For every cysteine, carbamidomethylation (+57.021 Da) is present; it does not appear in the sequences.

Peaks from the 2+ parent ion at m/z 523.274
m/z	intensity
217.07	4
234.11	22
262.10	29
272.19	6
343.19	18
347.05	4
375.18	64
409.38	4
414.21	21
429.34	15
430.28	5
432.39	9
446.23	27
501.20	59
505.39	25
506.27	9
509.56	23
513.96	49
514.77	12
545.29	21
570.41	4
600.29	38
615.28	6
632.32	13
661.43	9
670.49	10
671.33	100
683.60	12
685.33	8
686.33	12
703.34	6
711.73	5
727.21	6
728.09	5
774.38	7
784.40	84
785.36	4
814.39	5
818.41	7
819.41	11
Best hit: NFIAVSAAN(-nh3)R (confidence 0.75)
Observed mass: 1044.533 Da
Annotation: 671.33: y(7)+ | 784.40: y(8)+ | 375.18: b(3)+ | 501.20: y(5)+ | 513.96: p-H2O++ | 600.29: y(6)+ | 262.10: b(2)+ | 446.23: b(4)+ | 234.11: a(2)+ | 545.29: b(5)+ | 414.21: y(4)+ | 343.19: y(3)+ | 429.34: b(4)-NH3+ | 632.32: b(6)+ | 686.33: b(7)-NH3+ | 685.33: b(7)-H2O+ | 774.38: b(8)+ | 615.28: b(6)-NH3+ | 703.34: b(7)+ | 272.19: y(2)+ | 430.28: b(4)-NH3+ 13C | 785.36: y(8)+ 13C | 347.05: a(3)+

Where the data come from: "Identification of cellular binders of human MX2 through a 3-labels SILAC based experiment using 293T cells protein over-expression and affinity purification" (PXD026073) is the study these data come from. The sample analysed here came from Homo sapiens. The peptides result from digestion with trypsin. MS/MS acquired on LTQ Orbitrap Velos. Fragment m/z values are accurate only to about 0.5.